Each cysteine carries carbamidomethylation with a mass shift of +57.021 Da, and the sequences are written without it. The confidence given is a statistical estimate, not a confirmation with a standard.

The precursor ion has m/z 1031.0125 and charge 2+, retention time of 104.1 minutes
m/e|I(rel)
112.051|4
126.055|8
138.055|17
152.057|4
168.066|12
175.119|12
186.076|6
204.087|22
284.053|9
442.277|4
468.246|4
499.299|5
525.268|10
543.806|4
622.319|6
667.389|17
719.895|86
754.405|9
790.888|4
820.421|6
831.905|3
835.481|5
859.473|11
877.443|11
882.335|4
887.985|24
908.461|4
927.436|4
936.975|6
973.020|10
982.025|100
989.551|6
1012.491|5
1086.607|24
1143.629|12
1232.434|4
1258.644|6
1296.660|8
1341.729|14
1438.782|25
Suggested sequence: TSGPLS[Phospho]PPTGPPGPAPAGPAVR
Reliability: high
Chemical formula: C88H142N25O30P
Cleavages seen: 12 of 21
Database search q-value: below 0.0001
Source protein: Tuberin (TSC2, P49815)
Position in protein: 659-680
Species: Homo sapiens
Order not shown by the fragments: T1-S2, P4-S6, P8-T9, P12-G13, P14-A15, P16-A17, P19-V21
Identified fragments:
175.119 y1
442.277 y4
499.299 y5
525.268 b6-H3PO4
543.806 y12++
622.319 b7-H3PO4
667.389 y7
719.895 y16++
754.405 y17-H3PO4++
820.421 b9-H3PO4
835.481 y9
859.473 y19-H3PO4++
877.443 b10-H3PO4
887.985 y20-H3PO4++
908.461 y19++
936.975 y20++
982.025 precursor-H3PO4++
989.551 y11
1086.607 y12
1143.629 y13
1296.660 b15-H3PO4
1341.729 y15
1438.782 y16

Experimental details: The biological material was derived from Homo sapiens. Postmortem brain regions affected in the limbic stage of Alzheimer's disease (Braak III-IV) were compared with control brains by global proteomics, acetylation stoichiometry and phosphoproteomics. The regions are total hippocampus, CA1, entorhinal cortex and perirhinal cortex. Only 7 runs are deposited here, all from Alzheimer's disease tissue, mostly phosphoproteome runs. Sample conditions: material: brain tissue, entorhinal cortex; clinical group: Alzheimer's disease (Braak stage III-IV); extract: Fe(III)-IMAC phosphopeptide enrichment. Digest: trypsin. Setup: Q Exactive HF, HCD.